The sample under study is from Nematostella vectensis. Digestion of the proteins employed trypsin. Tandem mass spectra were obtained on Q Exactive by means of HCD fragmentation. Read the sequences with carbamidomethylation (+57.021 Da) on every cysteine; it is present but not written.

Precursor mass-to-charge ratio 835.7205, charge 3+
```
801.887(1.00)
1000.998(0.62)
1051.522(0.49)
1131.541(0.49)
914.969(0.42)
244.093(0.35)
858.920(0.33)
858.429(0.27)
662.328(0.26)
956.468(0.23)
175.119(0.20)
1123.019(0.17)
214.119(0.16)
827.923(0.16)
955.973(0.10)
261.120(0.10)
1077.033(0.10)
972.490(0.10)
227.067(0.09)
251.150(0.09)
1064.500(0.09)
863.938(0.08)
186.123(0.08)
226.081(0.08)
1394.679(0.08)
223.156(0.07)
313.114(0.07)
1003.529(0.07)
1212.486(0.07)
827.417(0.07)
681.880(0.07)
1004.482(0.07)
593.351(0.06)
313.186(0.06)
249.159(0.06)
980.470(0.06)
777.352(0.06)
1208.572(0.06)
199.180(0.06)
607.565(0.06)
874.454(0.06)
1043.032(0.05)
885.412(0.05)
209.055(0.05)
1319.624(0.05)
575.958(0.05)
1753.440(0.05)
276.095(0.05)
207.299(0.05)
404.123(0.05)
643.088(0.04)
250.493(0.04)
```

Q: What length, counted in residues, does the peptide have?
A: Its length is 21 residues.

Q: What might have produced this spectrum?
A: DQCTGDIIPGRDITWDQVMER (0.99)

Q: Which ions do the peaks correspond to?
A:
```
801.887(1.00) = y(13)²⁺
1000.998(0.62) = y(17)²⁺
1051.522(0.49) = y(18)²⁺
1131.541(0.49) = y(19)²⁺
914.969(0.42) = y(15)²⁺
244.093(0.35) = b(2)
858.920(0.33) = ?
858.429(0.27) = y(14)²⁺
662.328(0.26) = y(5)
956.468(0.23) = ?
175.119(0.20) = y(1)
1123.019(0.17) = y(19)-NH3²⁺
214.119(0.16) = ?
827.923(0.16) = ?
955.973(0.10) = ?
261.120(0.10) = ?
1077.033(0.10) = ?
972.490(0.10) = y(16)²⁺
227.067(0.09) = b(2)-NH3
251.150(0.09) = ?
1064.500(0.09) = y(8)
863.938(0.08) = ?
186.123(0.08) = ?
226.081(0.08) = b(2)-H2O
1394.679(0.08) = ?
223.156(0.07) = ?
313.114(0.07) = ?
1003.529(0.07) = ?
1212.486(0.07) = ?
827.417(0.07) = ?
681.880(0.07) = ?
1004.482(0.07) = ?
593.351(0.06) = ?
313.186(0.06) = ?
249.159(0.06) = ?
980.470(0.06) = ?
777.352(0.06) = y(6)
1208.572(0.06) = ?
199.180(0.06) = ?
607.565(0.06) = ?
874.454(0.06) = ?
1043.032(0.05) = ?
885.412(0.05) = ?
209.055(0.05) = ?
1319.624(0.05) = ?
575.958(0.05) = ?
1753.440(0.05) = ?
276.095(0.05) = ?
207.299(0.05) = ?
404.123(0.05) = b(3)
643.088(0.04) = ?
250.493(0.04) = ?
```

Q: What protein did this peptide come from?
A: Acyl-CoA synthetase short-chain family member 3, mitochondrial (NEMVEDRAFT_v1g158601, A7RH51), residues 253 to 273.

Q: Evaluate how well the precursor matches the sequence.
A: Theoretical m/z = 835.7214, thus error = -1.1 ppm.

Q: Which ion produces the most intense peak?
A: The signal at m/z 801.887 corresponds to y(13)²⁺, namely the last 13 residues (PGRDITWDQVMER), charge 2+.